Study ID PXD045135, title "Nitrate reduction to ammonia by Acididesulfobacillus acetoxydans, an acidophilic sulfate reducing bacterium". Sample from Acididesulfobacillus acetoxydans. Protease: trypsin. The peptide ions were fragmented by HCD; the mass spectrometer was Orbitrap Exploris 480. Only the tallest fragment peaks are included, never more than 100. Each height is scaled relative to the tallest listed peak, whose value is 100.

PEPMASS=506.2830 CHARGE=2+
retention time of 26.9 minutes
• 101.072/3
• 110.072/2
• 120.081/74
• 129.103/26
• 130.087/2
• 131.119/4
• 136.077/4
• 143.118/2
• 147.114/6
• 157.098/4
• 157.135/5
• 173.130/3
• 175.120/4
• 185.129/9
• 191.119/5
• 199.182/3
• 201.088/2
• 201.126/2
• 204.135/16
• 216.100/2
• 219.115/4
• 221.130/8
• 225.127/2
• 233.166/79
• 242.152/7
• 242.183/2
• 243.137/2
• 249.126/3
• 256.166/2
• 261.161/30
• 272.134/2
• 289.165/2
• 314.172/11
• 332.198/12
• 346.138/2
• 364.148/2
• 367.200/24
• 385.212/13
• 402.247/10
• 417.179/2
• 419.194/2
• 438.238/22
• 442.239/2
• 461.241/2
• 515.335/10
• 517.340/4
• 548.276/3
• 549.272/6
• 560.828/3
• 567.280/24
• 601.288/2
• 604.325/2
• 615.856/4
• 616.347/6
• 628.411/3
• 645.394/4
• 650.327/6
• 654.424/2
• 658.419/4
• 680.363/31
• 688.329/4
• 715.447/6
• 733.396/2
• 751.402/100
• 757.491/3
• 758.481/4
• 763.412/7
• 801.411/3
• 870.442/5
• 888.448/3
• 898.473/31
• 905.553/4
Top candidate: LFALEAYGK [0.99]
Mods: none
Molecular formula: C49H74N10O13
Precursor error: +7.7 ppm
Backbone bonds with an ion: 8 of 8
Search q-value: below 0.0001
Source protein: Nuclease SbcCD subunit C (DEACI_0396, A0A8S0VVR2)
Location: 174-182
Species: Acididesulfobacillus acetoxydans
Neutral mass: 1010.551 Da
Peak identities: [(751.40, "y7"), (233.17, "a2"), (120.08, "imm F"), (898.47, "y8"), (680.36, "y6"), (261.16, "b2"), (129.10, "y1-H2O"), (367.20, "y3"), (567.28, "y5"), (438.24, "y4"), (204.14, "y2"), (385.21, "internal ALEA"), (332.20, "b3"), (314.17, "internal ALE"), (185.13, "internal AL"), (549.27, "y5-H2O"), (147.11, "y1"), (191.12, "internal FA-CO"), (157.14, "internal AL-CO"), (136.08, "imm Y"), (219.12, "internal FA"), (130.09, "y1-NH3"), (243.14, "internal LE"), (733.40, "y7-H2O"), (225.13, "internal LE-H2O"), (201.09, "internal EA"), (461.24, "internal FALE")]